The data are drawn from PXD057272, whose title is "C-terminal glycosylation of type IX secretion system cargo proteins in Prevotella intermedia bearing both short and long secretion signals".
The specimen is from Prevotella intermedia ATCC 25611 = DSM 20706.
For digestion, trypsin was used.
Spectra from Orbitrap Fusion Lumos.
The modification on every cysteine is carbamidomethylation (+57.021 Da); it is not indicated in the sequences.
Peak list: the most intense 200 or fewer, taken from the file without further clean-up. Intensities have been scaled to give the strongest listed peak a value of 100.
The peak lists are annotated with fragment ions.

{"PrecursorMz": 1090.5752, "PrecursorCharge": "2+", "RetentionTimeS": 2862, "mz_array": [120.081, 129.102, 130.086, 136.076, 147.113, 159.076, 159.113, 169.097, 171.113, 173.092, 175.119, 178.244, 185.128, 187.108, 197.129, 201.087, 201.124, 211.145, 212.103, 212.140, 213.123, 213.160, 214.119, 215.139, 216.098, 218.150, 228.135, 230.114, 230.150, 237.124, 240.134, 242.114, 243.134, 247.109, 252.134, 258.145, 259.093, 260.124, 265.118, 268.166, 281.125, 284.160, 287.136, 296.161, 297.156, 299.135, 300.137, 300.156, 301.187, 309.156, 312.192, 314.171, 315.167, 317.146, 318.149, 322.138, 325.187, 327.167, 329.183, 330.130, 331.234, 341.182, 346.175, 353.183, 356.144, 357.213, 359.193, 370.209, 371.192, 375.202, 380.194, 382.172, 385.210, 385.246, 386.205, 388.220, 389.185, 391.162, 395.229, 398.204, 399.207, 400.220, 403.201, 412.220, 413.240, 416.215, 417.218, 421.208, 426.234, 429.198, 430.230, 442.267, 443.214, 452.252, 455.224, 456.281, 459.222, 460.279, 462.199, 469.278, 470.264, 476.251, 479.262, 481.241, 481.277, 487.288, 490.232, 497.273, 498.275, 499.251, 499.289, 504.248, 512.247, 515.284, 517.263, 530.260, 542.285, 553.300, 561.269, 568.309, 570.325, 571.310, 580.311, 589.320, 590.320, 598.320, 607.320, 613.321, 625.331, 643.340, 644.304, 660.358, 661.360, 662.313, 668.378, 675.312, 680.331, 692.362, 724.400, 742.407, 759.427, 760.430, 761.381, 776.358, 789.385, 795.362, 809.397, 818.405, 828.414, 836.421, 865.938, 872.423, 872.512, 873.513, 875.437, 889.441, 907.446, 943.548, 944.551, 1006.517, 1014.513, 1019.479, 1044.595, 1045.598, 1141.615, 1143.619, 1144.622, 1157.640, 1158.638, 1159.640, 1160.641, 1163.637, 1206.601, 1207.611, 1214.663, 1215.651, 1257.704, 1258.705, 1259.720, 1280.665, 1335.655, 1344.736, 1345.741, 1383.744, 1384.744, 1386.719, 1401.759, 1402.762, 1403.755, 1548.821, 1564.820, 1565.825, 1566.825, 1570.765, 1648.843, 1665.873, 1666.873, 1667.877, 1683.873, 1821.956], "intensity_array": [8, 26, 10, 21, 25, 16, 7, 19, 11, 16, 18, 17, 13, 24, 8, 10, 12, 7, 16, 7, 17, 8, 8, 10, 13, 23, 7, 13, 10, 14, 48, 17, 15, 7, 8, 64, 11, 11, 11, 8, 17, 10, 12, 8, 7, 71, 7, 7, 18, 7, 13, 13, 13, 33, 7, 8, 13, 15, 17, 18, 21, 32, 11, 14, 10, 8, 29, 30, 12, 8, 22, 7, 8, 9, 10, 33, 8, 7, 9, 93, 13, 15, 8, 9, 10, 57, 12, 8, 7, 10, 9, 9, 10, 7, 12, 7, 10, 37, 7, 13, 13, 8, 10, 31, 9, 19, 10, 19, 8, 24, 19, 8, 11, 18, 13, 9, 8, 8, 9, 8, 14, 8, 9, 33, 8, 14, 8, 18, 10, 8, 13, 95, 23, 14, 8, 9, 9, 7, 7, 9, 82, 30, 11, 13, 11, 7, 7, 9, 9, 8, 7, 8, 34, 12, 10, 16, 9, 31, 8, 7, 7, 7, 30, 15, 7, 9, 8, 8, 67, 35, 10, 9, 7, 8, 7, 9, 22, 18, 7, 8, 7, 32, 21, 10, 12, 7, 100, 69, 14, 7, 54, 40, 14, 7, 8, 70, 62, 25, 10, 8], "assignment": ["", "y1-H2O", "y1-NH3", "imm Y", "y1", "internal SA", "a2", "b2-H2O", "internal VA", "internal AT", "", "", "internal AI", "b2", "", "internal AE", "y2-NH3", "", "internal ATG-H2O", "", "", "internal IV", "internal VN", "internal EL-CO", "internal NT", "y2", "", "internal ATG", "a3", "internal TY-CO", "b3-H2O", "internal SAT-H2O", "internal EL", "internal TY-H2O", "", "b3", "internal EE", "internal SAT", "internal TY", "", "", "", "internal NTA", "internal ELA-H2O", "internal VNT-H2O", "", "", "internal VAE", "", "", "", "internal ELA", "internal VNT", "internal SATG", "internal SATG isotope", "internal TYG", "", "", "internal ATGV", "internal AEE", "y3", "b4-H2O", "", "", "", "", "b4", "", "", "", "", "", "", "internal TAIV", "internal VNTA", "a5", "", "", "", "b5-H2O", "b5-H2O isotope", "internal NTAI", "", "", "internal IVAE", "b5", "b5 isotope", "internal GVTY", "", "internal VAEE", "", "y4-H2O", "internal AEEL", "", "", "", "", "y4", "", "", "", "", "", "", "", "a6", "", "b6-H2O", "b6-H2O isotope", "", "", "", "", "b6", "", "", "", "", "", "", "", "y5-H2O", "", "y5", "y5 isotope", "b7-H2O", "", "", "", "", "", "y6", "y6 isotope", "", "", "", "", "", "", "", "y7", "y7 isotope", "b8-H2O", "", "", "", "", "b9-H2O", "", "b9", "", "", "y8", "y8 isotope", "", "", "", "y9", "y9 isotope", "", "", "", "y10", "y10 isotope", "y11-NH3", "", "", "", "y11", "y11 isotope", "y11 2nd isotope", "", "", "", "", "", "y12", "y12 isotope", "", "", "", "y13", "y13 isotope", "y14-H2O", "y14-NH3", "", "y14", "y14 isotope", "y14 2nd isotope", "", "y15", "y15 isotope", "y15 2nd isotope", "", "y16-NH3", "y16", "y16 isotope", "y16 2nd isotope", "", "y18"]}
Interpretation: VSATGVTYGSVNTAIVAEELAK
Probability: 99%
Calculated mass: 2179.1372 Da
Precursor error: -0.6 ppm
Bond coverage: 20 of 21
Protein match: Large ribosomal subunit protein bL9 (rplI, A0A2D3LKJ2)
Measured neutral mass: 2179.136 Da
Order taken from the database: V1-S2